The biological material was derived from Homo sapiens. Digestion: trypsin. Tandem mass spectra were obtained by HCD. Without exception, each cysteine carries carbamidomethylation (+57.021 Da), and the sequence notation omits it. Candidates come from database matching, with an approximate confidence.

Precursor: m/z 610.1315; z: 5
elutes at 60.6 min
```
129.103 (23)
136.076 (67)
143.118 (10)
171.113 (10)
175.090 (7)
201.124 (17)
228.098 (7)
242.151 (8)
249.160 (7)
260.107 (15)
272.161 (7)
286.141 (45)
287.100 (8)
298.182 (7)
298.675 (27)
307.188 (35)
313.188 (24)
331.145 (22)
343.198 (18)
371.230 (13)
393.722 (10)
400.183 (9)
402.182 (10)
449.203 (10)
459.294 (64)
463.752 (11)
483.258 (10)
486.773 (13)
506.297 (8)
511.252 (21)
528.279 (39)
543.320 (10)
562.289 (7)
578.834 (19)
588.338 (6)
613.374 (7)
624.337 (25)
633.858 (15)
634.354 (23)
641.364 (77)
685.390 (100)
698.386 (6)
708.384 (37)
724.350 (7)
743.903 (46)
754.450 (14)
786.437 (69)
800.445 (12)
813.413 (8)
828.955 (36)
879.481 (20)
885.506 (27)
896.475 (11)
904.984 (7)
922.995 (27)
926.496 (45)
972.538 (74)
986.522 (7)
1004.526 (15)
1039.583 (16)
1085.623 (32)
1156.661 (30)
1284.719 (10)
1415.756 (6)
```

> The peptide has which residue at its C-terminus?
K, that is, lysine.

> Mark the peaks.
{"y4": 459.294, "y5": 588.338, "y6": 685.390, "y6 2+": 343.198, "y7": 786.437, "y7 2+": 393.722, "y8": 885.506, "y9": 972.538, "y9 2+": 486.773, "y10": 1085.623, "y10 2+": 543.320, "y11": 1156.661, "y11 2+": 578.834, "y12": 1284.719, "y13": 1415.756, "y13 2+": 708.384, "y14 2+": 743.903, "y15 2+": 800.445, "y16 2+": 828.955, "y17 2+": 879.481, "y18 2+": 922.995, "y19 2+": 1004.526, "b5": 528.279, "b6": 641.364, "b7": 754.450, "b9": 926.496, "b9 2+": 463.752, "b10": 1039.583, "y1-H2O": 129.103, "y12-H2O 2+": 633.858, "y12-NH3 2+": 634.354, "b5-NH3": 511.252, "b6-NH3": 624.337, "int(GI-CO)": 143.118, "int(GI)": 171.113, "int(LS)": 201.124, "int(GLA)": 242.151, "int(MQ)": 260.107, "int(TGL)": 272.161, "int(IGD)": 286.141, "int(DNG)": 287.100, "int(QAL)": 313.188, "int(AMQ)": 331.145, "int(ALSV)": 371.230, "int(DNGI)": 400.183, "int(AMQA)": 402.182, "int(GDIY)": 449.203, "imm. Y": 136.076}

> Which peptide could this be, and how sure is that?
IKDNGIIGDIYSTGLAMQALSVTPEPSKK - 0.99

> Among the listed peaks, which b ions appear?
b5, b6, b7, b9 and b10.